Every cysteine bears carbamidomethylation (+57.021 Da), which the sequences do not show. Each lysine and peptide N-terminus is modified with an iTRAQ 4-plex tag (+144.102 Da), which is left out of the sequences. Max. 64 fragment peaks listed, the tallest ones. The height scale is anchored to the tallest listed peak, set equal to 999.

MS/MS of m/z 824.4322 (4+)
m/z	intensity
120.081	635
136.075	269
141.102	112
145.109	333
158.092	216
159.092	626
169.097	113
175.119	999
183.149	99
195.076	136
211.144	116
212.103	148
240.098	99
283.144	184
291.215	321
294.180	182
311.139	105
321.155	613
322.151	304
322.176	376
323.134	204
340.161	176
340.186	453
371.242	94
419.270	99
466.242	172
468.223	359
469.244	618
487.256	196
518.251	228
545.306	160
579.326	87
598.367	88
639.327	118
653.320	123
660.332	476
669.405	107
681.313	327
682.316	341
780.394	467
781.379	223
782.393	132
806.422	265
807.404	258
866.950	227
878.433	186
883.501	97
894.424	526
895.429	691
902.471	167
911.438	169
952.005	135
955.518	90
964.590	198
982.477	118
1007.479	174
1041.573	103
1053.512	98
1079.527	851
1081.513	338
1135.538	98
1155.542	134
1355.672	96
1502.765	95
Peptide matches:
1. SLAEDFAEQPIKDAVITVPAFFNQAER: confident
Elemental formula: C144[13C]6H232N36[15N]2O45; Precursor error: -5.4 ppm; Matched intensity: 33%; Cleavages seen: 13 of 26; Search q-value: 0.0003; Source protein: Hypoxia up-regulated protein 1 (Hyou1, Q9JKR6); Position in protein: 159-185; Residues the ladder does not order: S1-E4, P10-D13, I16-V18, F21-E26
Assignments:
* 120.08 = imm. F
* 145.11 = cleaved tag
* 158.09 = y1-NH3
* 175.12 = y1
* 545.31 = b4
* 598.37 = internal PIKD
* 660.33 = b5
* 669.41 = internal PIKDA
* 807.40 = b6
* 866.95 = b13 2+
* 878.43 = b7
* 902.47 = b14 2+
* 911.44 = y7
* 952.01 = b15 2+
* 982.48 = y8
* 1007.48 = b8
* 1079.53 = y9
* 1135.54 = b9

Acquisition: This one is from Mus musculus. The peptides result from digestion with trypsin. Instrument = Q Exactive.